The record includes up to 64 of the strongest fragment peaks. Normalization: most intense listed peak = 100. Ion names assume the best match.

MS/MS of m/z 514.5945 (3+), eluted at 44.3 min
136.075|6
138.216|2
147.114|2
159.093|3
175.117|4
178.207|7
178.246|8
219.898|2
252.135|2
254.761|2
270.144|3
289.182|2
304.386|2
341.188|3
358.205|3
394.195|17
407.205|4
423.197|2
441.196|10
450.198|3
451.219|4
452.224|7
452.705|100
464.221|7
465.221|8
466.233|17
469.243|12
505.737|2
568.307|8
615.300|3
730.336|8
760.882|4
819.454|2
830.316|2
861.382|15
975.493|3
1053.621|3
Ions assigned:
y(7)+ 861.382
b(5)+ 469.243
y(6)+ 730.336
b(6)+ 568.307
immonium Y 136.075
b(3)+ 270.144
b(4)+ 341.188
y(3)+ 289.182
y(1)+ 147.114
b(3)-H2O+ 252.135
Proposed peptides:
* PATAQVLMDYYAAK (99%)
Molecular formula: C70H108N16O21S
Calculated mass: 1540.7596 Da
Explained intensity: 21%
Bond coverage: 8 of 13
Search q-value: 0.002
Residues the ladder does not order: P1-T3, D9-Y11

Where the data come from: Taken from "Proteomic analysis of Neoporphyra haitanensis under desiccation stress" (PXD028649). The sample is from Pyropia haitanensis. The study asks how the intertidal red alga Neoporphyra haitanensis responds at the protein level to desiccation and rehydration cycling. Thalli were air-dried to set relative water contents and then rehydrated. These runs compare fully hydrated thalli with thalli dried to 5% relative water content, using label-free proteomics. The peptides result from digestion with trypsin. These are HCD spectra acquired on Orbitrap Fusion Lumos.